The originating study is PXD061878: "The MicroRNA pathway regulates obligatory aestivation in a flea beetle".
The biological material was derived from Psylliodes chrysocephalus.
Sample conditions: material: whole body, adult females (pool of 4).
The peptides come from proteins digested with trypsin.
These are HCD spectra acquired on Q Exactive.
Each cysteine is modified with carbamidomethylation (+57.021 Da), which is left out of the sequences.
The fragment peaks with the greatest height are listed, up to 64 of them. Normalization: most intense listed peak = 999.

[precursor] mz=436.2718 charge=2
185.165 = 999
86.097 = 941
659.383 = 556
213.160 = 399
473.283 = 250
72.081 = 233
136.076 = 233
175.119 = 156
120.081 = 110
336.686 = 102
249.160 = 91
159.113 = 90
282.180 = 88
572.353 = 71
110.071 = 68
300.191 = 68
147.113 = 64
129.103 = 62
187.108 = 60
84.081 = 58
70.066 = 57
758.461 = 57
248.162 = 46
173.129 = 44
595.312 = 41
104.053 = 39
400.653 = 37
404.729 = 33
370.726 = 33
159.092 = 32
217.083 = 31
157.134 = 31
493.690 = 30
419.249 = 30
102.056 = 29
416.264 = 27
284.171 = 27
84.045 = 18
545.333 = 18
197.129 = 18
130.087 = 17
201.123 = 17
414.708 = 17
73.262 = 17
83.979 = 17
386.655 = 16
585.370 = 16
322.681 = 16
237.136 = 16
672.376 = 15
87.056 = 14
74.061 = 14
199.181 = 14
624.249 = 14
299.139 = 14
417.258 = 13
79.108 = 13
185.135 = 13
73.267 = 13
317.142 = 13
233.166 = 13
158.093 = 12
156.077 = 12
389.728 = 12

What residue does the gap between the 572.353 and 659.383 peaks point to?
The residue mass of serine (S) is 87.032, which matches the gap of 87.030.

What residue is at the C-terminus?
R = arginine.

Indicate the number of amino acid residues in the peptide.
9 residues.

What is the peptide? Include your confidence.
  IVSVGGIAR | high

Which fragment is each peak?
175.12 (y1), 416.26 (y4), 473.28 (y5), 572.35 (y6), 659.38 (y7), 213.16 (b2), 300.19 (b3), 158.09 (y1-NH3), 370.73 (y8-H2O²⁺), 282.18 (b3-H2O), 185.17 (a2), 159.11 (internal VS-CO), 187.11 (internal VS), 72.08 (imm. V), 86.10 (imm. L/I)

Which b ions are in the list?
b2 and b3.

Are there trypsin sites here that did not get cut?
Count: 0.

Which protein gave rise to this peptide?
Uncharacterized protein (PSYICH_LOCUS5404, A0A9P0CRH0), residues 408 to 416.